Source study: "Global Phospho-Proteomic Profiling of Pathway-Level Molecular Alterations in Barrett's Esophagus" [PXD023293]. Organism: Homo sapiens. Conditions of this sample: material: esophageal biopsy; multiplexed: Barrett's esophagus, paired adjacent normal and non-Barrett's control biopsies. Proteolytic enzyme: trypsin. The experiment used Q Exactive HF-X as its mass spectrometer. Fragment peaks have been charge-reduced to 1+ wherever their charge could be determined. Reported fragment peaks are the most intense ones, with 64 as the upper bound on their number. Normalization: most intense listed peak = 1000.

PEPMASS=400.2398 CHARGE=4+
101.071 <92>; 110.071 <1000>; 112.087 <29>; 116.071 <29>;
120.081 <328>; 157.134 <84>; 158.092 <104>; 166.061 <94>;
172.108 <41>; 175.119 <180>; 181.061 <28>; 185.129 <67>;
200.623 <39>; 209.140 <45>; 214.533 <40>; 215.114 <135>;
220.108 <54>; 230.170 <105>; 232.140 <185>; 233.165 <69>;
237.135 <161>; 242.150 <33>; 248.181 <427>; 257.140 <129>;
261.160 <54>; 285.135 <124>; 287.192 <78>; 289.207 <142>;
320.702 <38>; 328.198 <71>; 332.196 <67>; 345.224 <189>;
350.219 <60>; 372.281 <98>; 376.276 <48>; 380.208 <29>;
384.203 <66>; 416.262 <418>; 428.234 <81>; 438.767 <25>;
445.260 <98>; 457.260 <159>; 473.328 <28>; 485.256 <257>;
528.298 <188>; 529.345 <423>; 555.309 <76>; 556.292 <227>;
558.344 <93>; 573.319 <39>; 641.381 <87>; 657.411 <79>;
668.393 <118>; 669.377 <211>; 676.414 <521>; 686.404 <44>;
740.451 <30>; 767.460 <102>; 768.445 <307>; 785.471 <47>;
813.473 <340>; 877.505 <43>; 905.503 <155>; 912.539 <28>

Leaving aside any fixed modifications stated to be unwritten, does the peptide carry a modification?
Yes, it has a TMT 6/10/11-plex tag on the N-terminus.

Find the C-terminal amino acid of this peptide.
R, that is, arginine.

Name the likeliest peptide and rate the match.
(+229.16)-QSGAIVHFIALGR - 0.99

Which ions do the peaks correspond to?
101.07 → imm Q
110.07 → imm H
112.09 → imm R-NH3
120.08 → imm F
157.13 → internal AI-CO
158.09 → y1-NH3
175.12 → y1
185.13 → internal AI
209.14 → internal VH-CO
215.11 → y2-NH3
230.17 → intact tag
232.14 → y2
233.17 → internal FI-CO
237.14 → internal VH
242.15 → internal GAI
257.14 → internal HF-CO
261.16 → internal FI
285.14 → internal HF
328.20 → y3-NH3
332.20 → internal FIA
345.22 → y3
350.22 → internal IVH
384.20 → internal VHF
416.26 → y4
428.23 → b2-NH3
445.26 → b2
485.26 → b3-NH3
529.35 → y5
555.31 → b4-H2O
556.29 → b4-NH3
573.32 → b4
668.39 → b5-H2O
669.38 → b5-NH3
676.41 → y6
686.40 → b5
767.46 → b6-H2O
768.45 → b6-NH3
785.47 → b6
813.47 → y7
905.50 → b7-NH3
912.54 → y8